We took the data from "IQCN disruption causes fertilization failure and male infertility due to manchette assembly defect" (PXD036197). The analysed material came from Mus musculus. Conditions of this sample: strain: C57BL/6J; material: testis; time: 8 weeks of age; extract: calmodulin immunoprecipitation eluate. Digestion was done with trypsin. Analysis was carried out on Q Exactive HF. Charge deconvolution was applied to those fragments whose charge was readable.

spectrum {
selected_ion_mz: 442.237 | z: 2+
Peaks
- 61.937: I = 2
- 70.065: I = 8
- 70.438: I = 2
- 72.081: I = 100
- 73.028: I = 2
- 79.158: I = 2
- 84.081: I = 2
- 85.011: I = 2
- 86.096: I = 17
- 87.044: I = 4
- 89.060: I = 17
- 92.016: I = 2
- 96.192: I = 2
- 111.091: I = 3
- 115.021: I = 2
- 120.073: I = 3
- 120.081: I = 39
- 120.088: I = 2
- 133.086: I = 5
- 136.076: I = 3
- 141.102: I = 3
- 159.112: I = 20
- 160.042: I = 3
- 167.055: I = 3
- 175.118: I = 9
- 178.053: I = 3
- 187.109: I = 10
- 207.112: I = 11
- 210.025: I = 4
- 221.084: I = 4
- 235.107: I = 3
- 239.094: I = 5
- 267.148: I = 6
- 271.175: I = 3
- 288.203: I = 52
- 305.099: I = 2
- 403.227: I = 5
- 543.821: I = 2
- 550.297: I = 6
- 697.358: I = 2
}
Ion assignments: y1+ at 175.118; y2+ at 288.203; y3+ at 403.227; b2+ at 235.107; y2-NH3+ at 271.175; a2+ at 207.112; immonium V at 72.081; immonium L/I at 86.096; immonium F at 120.081
Rank 1: FSFVDLR (confidence 0.80)
Precursor neutral mass: 882.459 Da